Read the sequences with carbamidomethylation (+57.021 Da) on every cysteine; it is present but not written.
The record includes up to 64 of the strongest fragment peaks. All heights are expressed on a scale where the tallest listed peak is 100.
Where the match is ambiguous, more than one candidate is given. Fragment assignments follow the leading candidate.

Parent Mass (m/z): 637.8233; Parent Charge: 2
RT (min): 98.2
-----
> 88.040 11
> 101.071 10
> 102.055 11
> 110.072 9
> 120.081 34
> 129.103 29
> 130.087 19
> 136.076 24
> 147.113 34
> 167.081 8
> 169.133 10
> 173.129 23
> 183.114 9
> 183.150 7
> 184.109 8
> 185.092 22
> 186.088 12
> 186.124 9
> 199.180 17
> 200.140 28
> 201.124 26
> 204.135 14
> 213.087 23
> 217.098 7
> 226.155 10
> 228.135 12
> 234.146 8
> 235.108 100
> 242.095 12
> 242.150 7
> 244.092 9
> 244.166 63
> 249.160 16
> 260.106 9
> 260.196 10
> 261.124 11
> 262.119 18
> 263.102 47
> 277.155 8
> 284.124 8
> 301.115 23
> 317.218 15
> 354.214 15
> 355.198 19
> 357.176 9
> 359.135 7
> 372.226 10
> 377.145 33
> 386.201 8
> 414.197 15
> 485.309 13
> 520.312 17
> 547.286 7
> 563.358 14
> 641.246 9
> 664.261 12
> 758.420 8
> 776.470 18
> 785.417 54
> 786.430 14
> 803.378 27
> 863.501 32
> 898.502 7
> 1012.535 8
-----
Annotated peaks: 147.11 (y1), 234.15 (y2), 803.38 (y7), 260.11 (b2), 129.10 (y1-H2O), 130.09 (y1-NH3), 242.10 (b2-H2O), 101.07 (a1), 88.04 (imm D), 102.06 (imm E)
Best match: QMIVPELDDSK
Confidence: fairly high
PTMs: none | Chemical formula: C54H91N13O20S | Theoretical neutral mass: 1273.6224 Da | Precursor mass error: +7.6 ppm | Protein match: BAAT/acyl-CoA thioester hydrolase protein (C31H5.6, B3WFZ3) | Neutral mass: 1273.632 Da

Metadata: Organisms in this study: Caenorhabditis elegans and Homo sapiens. The digesting enzyme was trypsin. Run on Q Exactive HF, fragmented with HCD.